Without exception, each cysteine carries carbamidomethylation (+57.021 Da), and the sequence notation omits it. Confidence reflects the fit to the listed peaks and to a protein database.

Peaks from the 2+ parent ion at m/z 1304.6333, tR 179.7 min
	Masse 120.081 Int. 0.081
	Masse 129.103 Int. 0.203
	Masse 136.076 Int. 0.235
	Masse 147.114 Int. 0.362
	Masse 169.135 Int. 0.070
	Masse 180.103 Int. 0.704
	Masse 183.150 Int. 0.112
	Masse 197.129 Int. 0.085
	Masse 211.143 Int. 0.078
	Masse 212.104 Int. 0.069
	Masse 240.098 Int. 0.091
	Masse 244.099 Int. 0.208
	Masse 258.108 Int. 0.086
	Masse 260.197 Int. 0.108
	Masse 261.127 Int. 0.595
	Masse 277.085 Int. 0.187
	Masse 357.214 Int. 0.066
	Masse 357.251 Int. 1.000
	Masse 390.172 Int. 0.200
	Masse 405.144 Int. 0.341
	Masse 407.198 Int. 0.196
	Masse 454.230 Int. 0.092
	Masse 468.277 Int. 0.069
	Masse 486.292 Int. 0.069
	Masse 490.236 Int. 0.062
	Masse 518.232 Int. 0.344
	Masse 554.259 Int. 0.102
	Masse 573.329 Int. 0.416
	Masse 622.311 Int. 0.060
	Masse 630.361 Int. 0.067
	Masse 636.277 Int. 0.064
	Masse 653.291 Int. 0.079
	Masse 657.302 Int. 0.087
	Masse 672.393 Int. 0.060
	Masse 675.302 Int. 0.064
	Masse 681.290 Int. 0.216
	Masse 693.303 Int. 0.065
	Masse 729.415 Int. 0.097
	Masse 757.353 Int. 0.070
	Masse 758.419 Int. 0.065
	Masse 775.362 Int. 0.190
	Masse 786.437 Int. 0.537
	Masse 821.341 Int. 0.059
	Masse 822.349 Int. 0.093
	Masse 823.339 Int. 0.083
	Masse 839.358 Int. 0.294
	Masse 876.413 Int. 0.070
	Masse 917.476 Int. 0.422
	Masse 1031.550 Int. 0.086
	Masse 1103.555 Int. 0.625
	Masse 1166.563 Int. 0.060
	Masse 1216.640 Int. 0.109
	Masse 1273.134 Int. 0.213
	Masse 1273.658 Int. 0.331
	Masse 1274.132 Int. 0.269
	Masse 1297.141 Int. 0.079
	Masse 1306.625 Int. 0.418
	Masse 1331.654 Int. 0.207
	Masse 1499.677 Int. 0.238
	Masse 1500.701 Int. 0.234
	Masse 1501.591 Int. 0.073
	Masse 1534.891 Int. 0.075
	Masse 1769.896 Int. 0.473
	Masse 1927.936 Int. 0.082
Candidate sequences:
#1 LM(+15.99)EQYGTPNNIDIWMGGVSEPLK (99%)
Modified residues: oxidation on M2; Molecular formula: C115H178N28O37S2; Calculated monoisotopic mass: 2607.2349 Da; Precursor mass error: +6.6 ppm; Intensity explained: 67%; Bond coverage: 17 of 22; Species: Homo sapiens; Residues the ladder does not order: L1-M2, G6-T7, P8-I11
Matched peaks: 129.103 = y1-H2O | 136.076 = imm Y | 147.114 = y1 | 183.150 = int. PL-CO | 197.129 = b2-CH4SO | 211.143 = int. PL | 212.104 = int. PN | 240.098 = int. EQ-H2O | 258.108 = int. EQ | 260.197 = y2 | 261.127 = b2 | 277.085 = int. M(+15.99)E | 357.251 = y3 | 390.172 = b3 | 405.144 = int. M(+15.99)EQ | 454.230 = b4-CH4SO | 468.277 = y4-H2O | 486.292 = y4 | 490.236 = a4 | 518.232 = b4 | 554.259 = int. PNNID | 573.329 = y5 | 672.393 = y6 | 681.290 = b5 | 729.415 = y7 | 775.362 = b7-CH4SO | 786.437 = y8 | 821.341 = b7-H2O | 822.349 = b7-NH3 | 839.358 = b7 | 917.476 = y9 | 1103.555 = y10 | 1216.640 = y11 | 1331.654 = y12 | 1769.896 = y16 | 1927.936 = y18

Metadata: Sampled organism(s): Homo sapiens. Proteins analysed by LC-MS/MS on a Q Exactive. Proteins were subjected to digestion with trypsin. For these spectra the fragmentation method was HCD.